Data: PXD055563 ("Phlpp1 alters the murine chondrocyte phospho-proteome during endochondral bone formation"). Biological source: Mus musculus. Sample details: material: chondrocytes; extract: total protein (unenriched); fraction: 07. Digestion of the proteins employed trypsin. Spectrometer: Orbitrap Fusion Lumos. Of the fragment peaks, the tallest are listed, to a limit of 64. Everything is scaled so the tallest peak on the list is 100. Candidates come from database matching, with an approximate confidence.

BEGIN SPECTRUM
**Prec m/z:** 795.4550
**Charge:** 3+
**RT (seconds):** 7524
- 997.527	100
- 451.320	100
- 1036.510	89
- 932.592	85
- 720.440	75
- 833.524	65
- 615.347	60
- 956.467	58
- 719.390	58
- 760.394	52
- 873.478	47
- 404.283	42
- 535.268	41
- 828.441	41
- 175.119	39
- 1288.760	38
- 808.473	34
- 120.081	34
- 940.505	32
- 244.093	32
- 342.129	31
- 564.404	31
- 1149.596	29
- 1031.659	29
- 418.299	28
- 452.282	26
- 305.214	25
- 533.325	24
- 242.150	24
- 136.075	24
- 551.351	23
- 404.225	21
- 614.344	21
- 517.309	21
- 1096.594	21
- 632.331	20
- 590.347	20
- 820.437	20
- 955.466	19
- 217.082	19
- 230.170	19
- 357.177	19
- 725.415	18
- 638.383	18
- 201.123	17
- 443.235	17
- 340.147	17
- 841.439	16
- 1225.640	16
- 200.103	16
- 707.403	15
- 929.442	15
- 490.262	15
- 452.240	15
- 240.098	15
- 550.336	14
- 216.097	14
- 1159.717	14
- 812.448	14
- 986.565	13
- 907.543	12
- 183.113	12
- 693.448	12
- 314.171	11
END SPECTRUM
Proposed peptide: (+304.21)-VFSSSQGVEQVVLGLYIVR
Confidence: 99%
Mods: a TMTpro tag on the N-terminus
Calculated mass: 2383.3436 Da
Source protein: U6 snRNA-associated Sm-like protein LSm8 (Lsm8, Q6ZWM4)
Stretches of unproven order: G14-L15, Y16-V18
Annotation: imm. F (120.081); imm. Y (136.075); y1 (175.119); intact tag (305.214); internal-VEQ (357.177); b1 (404.283); y4 (550.336); b2 (551.351); b3 (638.383); b4-H2O (707.403); y6 (720.440); b4 (725.415); b5 (812.448); y7 (833.524); y8 (932.592); b6 (940.505); b7 (997.527); y9 (1031.659); b8 (1096.594); y10 (1159.717); b9 (1225.640); y11 (1288.760)